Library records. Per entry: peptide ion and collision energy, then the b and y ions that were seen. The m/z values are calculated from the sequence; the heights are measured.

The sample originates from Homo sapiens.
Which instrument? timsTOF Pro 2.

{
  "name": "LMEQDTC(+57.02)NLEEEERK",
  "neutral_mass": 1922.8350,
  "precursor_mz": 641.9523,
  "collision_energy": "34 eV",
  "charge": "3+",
  "data": [[561.299, 55, "y4"], [690.342, 36, "y5"], [711.812, 89, "y11 2+"], [819.384, 38, "y6"], [840.362, 100, "y13 2+"], [889.372, 55, "b14 2+"], [932.468, 74, "y7"], [1046.511, 48, "y8"], [1206.542, 54, "y9"]]
}

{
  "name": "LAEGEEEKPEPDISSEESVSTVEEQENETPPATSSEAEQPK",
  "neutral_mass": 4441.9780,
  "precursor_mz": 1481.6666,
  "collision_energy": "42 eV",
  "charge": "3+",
  "data": [[572.304, 100, "y5"], [976.458, 48, "y9"], [1241.601, 89, "y12"], [1342.649, 14, "y13"], [1560.205, 67, "y29 2+"]]
}

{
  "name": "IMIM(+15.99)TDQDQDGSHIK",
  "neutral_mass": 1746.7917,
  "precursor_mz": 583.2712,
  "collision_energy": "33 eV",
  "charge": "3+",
  "data": [[245.132, 23, "b2"], [484.288, 55, "y4"], [505.251, 84, "b4"], [541.309, 90, "y5"], [606.299, 32, "b5"], [622.281, 50, "y11 2+"], [656.336, 84, "y6"], [695.799, 91, "y12 2+"], [721.326, 63, "b6"], [752.341, 57, "y13 2+"], [784.395, 38, "y7"], [899.422, 10, "y8"], [964.411, 42, "b8"], [1027.480, 100, "y9"], [1142.507, 61, "y10"], [1243.555, 68, "y11"]]
}

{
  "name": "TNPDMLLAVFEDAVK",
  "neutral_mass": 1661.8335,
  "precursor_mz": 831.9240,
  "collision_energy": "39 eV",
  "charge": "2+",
  "data": [[216.098, 92, "b2"], [428.178, 19, "b4"], [432.245, 92, "y4"], [559.218, 51, "b5"], [561.288, 30, "y5"], [672.302, 35, "b6"], [708.356, 87, "y6"], [785.386, 41, "b7"], [807.425, 38, "y7"], [856.423, 34, "b8"], [878.462, 52, "y8"], [991.546, 100, "y9"], [1104.630, 67, "y10"], [1231.603, 42, "b11"], [1235.670, 52, "y11"], [1350.697, 40, "y12"], [1447.750, 48, "y13"]]
}

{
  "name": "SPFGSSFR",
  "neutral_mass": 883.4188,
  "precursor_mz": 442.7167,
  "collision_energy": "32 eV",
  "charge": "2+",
  "data": [[322.187, 69, "y2"], [409.219, 44, "y3"], [496.251, 47, "y4"], [553.273, 36, "y5"], [700.341, 100, "y6"], [710.314, 46, "b7"], [797.394, 36, "y7"]]
}

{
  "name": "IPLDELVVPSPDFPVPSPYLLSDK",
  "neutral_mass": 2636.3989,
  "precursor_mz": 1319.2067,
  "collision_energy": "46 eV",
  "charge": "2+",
  "data": [[681.382, 38, "b6"], [780.450, 100, "b7"], [835.456, 29, "y7"], [879.519, 50, "b8"], [1019.541, 8, "y9"], [1063.603, 74, "b10"], [1118.609, 75, "y10"], [1275.683, 8, "b12"], [1422.751, 49, "b13"]]
}